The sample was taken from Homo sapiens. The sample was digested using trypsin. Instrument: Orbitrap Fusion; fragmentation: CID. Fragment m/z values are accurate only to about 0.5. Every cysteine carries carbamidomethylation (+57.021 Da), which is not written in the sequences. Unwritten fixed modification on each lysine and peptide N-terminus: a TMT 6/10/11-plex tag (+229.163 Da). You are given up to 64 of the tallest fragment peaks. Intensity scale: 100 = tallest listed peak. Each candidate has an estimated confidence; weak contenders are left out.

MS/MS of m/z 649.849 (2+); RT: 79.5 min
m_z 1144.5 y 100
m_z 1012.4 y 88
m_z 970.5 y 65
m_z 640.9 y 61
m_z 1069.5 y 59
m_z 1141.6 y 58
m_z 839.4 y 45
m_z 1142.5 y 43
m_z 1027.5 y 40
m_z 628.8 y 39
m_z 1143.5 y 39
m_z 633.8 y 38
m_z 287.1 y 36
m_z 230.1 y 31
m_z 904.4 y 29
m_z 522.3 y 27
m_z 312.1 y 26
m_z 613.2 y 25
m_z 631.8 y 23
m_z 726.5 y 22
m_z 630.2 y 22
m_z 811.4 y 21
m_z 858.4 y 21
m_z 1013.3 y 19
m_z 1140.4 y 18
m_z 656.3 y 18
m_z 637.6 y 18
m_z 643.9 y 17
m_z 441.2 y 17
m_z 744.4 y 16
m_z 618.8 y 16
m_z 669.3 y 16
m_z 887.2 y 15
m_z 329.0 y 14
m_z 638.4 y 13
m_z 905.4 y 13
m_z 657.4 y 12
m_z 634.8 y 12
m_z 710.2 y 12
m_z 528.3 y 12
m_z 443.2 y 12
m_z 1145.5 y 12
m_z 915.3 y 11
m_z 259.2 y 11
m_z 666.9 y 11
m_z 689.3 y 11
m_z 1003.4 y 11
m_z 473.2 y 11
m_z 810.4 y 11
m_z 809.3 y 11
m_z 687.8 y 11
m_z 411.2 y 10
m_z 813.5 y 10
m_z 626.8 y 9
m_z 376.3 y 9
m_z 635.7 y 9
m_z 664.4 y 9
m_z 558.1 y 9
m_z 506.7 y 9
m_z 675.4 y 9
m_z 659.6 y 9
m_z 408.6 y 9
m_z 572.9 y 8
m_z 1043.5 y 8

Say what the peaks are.
m/z 259.2: a1
m/z 287.1: b1
m/z 312.1: y3-NH3
m/z 441.2: b3
m/z 443.2: y4-NH3
m/z 506.7: y10++
m/z 613.2: y6-NH3
m/z 630.2: y6
m/z 640.9: prec-H2O++
m/z 669.3: b5
m/z 726.5: b6
m/z 811.4: a7
m/z 839.4: b7
m/z 858.4: y8
m/z 915.3: y9
m/z 970.5: b8
m/z 1012.4: y10
m/z 1013.3: y10 13C
m/z 1027.5: b9

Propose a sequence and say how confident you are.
{"GPGPMGLMGPR": "almost certain, 99%"}

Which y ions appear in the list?
y6, y8, y9 and y10.

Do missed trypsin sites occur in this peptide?
None present.